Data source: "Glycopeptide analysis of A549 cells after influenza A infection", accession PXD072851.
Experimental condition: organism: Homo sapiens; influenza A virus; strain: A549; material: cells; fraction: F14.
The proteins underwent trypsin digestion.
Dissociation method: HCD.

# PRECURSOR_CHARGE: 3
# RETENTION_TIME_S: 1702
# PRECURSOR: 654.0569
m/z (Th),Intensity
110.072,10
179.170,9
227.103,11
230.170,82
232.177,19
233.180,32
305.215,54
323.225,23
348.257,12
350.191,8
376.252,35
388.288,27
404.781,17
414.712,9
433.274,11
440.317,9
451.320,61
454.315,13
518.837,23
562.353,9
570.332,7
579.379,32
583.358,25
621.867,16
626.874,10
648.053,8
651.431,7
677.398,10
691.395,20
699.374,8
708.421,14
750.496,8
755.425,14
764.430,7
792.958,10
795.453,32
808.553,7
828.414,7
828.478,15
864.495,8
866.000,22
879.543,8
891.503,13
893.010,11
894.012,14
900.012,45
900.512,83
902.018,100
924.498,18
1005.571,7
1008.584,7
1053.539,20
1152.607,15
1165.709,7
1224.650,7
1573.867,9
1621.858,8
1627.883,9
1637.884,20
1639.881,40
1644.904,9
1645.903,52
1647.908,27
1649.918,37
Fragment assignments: y1 = 451.320, y2 = 579.379, y3 = 708.421, y4 = 795.453, y5 = 924.498, y6 = 1053.539, y7 = 1152.607, y8 2+ = 792.958, b1 = 376.252, b2 = 808.553, b2 2+ = 404.781, b3 2+ = 454.315, b4 2+ = 518.837, b5 = 1165.709, b5 2+ = 583.358, b6 2+ = 626.874, b7 2+ = 691.395, b8 2+ = 755.425, y2-NH3 = 562.353, a1 = 348.257, p-H2O 3+ = 648.053, cleaved tag = 305.215
Possible peptides:
1. [TMTpro]-AK[TMTpro]VEESEQK[TMTpro] (secure, 99%)
Theoretical neutral mass: 1959.1458 Da
Error: +1.5 ppm
Protein match: Protein diaphanous homolog 2 (DIAPH2, O60879)
Residues: 488-496
Precursor neutral mass: 1959.149 Da
Order taken from the database: none